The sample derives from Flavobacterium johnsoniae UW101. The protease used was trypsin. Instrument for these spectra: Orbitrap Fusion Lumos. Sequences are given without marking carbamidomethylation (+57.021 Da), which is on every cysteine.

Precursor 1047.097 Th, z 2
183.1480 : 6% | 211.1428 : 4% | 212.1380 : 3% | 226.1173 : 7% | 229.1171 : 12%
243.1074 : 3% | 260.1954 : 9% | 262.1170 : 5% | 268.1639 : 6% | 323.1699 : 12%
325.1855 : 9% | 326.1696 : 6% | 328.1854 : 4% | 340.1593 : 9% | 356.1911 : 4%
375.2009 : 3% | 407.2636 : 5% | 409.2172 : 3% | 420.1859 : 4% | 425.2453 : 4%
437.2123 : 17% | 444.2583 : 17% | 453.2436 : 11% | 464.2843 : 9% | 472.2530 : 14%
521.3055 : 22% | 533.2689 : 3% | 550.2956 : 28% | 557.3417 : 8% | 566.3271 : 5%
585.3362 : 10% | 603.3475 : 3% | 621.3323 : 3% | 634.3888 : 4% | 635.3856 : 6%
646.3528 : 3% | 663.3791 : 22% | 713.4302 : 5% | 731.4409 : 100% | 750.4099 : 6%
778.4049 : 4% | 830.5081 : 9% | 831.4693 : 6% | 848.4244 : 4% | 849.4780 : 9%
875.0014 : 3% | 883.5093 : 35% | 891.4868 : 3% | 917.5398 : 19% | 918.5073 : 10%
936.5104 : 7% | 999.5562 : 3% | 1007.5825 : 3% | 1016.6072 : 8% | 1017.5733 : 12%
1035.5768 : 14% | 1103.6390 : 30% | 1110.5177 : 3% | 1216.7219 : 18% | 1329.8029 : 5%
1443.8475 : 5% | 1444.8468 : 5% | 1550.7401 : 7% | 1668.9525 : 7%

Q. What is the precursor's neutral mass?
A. Using (m/z − 1.00728) × 2, the mass is 2092.179 Da.

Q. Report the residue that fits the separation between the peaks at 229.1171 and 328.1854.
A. The residue matching the gap of 99.0683 is valine (V), residue mass 99.0684.

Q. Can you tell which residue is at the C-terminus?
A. Lysine, symbol K.

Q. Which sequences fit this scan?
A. IDVPPQNLISVSVPLGGFLK 0.99

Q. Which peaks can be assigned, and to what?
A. 260.1954 (y2), 407.2636 (y3), 464.2843 (y4), 521.3055 (y5), 634.3888 (y6), 731.4409 (y7), 830.5081 (y8), 917.5398 (y9), 1016.6072 (y10), 1103.6390 (y11), 1216.7219 (y12), 1329.8029 (y13), 1443.8475 (y14), 1668.9525 (y16), 883.5093 (y17++), 229.1171 (b2), 328.1854 (b3), 875.0014 (y17-NH3++), 183.1480 (int PL-CO), 211.1428 (int PL), 226.1173 (int PQ), 243.1074 (int QN), 262.1170 (int GGF), 268.1639 (int PLG), 323.1699 (int PPQ), 325.1855 (int PLGG), 340.1593 (int PQN), 356.1911 (int QNL), 375.2009 (int LGGF), 437.2123 (int PPQN), 453.2436 (int PQNL), 472.2530 (int PLGGF), 550.2956 (int PPQNL), 566.3271 (int PQNLI), 585.3362 (int PLGGFL), 663.3791 (int PPQNLI), 1444.8468 (y14 isotope)

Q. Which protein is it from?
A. Efflux transporter, RND family, MFP subunit (Fjoh_4463, A5FBF0), residues 82 to 101.

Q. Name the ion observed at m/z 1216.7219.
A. The signal at m/z 1216.7219 is annotated y12: the last 12 residues (ISVSVPLGGFLK), charge 1+.

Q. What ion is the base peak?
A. It is y7 at m/z 731.4409: the last 7 residues (PLGGFLK), charge 1+.